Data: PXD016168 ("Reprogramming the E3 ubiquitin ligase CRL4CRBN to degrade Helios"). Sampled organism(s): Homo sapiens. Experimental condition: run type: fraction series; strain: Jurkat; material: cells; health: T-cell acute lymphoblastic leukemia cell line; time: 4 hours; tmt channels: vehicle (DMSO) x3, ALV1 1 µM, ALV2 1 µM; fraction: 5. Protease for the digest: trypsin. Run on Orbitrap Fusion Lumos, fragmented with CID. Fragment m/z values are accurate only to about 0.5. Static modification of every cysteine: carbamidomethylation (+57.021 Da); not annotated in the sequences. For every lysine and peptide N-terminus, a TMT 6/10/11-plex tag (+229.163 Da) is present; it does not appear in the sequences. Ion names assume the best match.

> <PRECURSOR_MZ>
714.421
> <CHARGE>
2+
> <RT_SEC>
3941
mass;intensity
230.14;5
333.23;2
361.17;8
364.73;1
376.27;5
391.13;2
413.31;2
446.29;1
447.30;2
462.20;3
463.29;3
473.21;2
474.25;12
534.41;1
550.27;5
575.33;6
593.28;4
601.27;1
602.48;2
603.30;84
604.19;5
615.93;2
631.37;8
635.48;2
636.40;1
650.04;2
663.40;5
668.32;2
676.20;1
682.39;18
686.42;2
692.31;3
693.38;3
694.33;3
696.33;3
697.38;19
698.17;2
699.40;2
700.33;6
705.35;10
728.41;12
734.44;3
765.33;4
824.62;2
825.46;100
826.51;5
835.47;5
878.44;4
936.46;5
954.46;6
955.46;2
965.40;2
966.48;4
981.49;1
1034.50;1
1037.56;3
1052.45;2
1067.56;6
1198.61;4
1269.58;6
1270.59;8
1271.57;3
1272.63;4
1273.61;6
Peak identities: [(376.27, "y1"), (447.30, "y2"), (631.37, "y4"), (728.41, "y5"), (825.46, "y6"), (413.31, "y6(2+)"), (954.46, "y7"), (1067.56, "y8"), (361.17, "b1"), (474.25, "b2"), (603.30, "b3"), (700.33, "b4"), (981.49, "b7"), (936.46, "y7-H2O"), (682.39, "b4-H2O"), (1034.50, "b8-H2O"), (333.23, "a1"), (446.29, "a2"), (575.33, "a3"), (705.35, "precursor-H2O(2+)"), (604.19, "b3 iso1"), (826.51, "y6 iso1"), (955.46, "y7 iso1")]
Possible identities:
#1 MLEPPPSAK [0.99]
Modified residues: only the fixed ones; Molecular formula: C59[13C]8H112N12[15N]2O17S; Monoisotopic mass: 1426.8260 Da; Explained intensity: 69%; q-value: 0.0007; From protein: Kinesin-like protein KIF20A (KIF20A, O95235); Residues: 716-724; Organism: Homo sapiens; Order not shown by the fragments: P6-S7